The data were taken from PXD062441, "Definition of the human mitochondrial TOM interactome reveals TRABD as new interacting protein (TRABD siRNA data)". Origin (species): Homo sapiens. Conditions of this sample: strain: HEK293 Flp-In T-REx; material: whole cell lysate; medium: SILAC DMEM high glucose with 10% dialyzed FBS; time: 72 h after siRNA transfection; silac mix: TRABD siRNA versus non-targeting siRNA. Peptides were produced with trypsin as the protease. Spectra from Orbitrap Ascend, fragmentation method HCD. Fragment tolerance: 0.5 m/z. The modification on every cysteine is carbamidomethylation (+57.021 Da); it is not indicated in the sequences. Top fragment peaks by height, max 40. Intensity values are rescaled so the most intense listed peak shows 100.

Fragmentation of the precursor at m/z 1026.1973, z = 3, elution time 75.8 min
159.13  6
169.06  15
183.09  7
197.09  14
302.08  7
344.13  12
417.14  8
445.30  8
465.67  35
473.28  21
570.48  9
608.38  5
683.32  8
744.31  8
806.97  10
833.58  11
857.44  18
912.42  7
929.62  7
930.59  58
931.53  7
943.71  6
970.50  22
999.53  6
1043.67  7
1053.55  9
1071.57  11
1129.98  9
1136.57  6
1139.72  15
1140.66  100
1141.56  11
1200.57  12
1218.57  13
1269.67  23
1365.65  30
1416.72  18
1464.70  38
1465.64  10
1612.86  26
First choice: YAQDEHLITFFVPVFEPLPPQYFIR(+10.01)
Chance of being right: 99%
Mods: a heavy SILAC label on R25; Mass error: -2.4 ppm; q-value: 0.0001; Organism: Homo sapiens; Residues whose order the peaks leave open: Y1-H6, P13-V14, P20-Q21, F23-R25
Assigned peaks: 417.14 [y6++]; 445.30 [y3+]; 465.67 [y7++]; 608.38 [y4+]; 683.32 [b11++]; 744.31 [b6+]; 806.97 [y13++]; 833.58 [y6+]; 857.44 [b7+]; 912.42 [y7-H2O+]; 930.59 [y7+]; 931.53 [y7+ isotope]; 970.50 [b8+]; 1043.67 [y8+]; 1053.55 [b9-H2O+]; 1071.57 [b9+]; 1140.66 [y9+]; 1141.56 [y9+ isotope]; 1200.57 [b10-H2O+]; 1218.57 [b10+]; 1269.67 [y10+]; 1365.65 [b11+]; 1416.72 [y11+]; 1464.70 [b12+]; 1465.64 [b12+ isotope]; 1612.86 [y13+]